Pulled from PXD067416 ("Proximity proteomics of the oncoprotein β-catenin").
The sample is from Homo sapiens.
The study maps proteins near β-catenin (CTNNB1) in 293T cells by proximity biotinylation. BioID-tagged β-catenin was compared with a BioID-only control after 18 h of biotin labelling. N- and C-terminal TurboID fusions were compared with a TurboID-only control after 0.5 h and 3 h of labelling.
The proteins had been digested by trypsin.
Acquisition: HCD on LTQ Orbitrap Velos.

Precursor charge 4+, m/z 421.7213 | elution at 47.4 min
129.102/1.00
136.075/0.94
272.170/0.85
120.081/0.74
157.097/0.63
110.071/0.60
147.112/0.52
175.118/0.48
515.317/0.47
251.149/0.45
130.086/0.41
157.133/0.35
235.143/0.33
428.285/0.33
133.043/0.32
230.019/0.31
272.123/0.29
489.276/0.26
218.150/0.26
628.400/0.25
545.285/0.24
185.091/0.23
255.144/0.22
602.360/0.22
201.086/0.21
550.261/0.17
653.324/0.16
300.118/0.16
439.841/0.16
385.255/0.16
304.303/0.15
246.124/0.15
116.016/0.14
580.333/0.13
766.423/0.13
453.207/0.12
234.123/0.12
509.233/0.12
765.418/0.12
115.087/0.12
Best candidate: LHEENKQFLC[Carbamidomethyl]IPR
Assignment confidence: very strong, 99%
Could also be: none found
Mods: carbamidomethylation on C10; Molecular formula: C74H118N22O21S; Theoretical neutral mass: 1682.8563 Da; Precursor mass error: -0.1 ppm; Cleavages seen: 6 of 12; Protein match: Large subunit GTPase 1 homolog (LSG1, Q9H089); Protein's organism: Homo sapiens; Measured neutral mass: 1682.856 Da; Stretches of unproven order: L1-H2, N5-L9
Peak assignments:
129.102/1.00 <unknown>
136.075/0.94 <unknown>
272.170/0.85 <y2>
120.081/0.74 <imm F>
157.097/0.63 <unknown>
110.071/0.60 <imm H>
147.112/0.52 <unknown>
175.118/0.48 <y1>
515.317/0.47 <unknown>
251.149/0.45 <b2>
130.086/0.41 <unknown>
157.133/0.35 <unknown>
235.143/0.33 <unknown>
428.285/0.33 <unknown>
133.043/0.32 <imm C(cam)>
230.019/0.31 <unknown>
272.123/0.29 <unknown>
489.276/0.26 <unknown>
218.150/0.26 <unknown>
628.400/0.25 <unknown>
545.285/0.24 <y4>
185.091/0.23 <unknown>
255.144/0.22 <y2-NH3>
602.360/0.22 <unknown>
201.086/0.21 <unknown>
550.261/0.17 <unknown>
653.324/0.16 <unknown>
300.118/0.16 <unknown>
439.841/0.16 <unknown>
385.255/0.16 <y3>
304.303/0.15 <unknown>
246.124/0.15 <unknown>
116.016/0.14 <unknown>
580.333/0.13 <unknown>
766.423/0.13 <unknown>
453.207/0.12 <unknown>
234.123/0.12 <unknown>
509.233/0.12 <b4>
765.418/0.12 <unknown>
115.087/0.12 <unknown>
Likely interfering peptide: SPSDLHISPLAK, 3+, precursor 422.23. Ions: 147.112 [y1], 185.091 [b2], 218.150 [y2], 272.123 [b3], 428.285 [y4], 515.317 [y5], 628.400 [y6]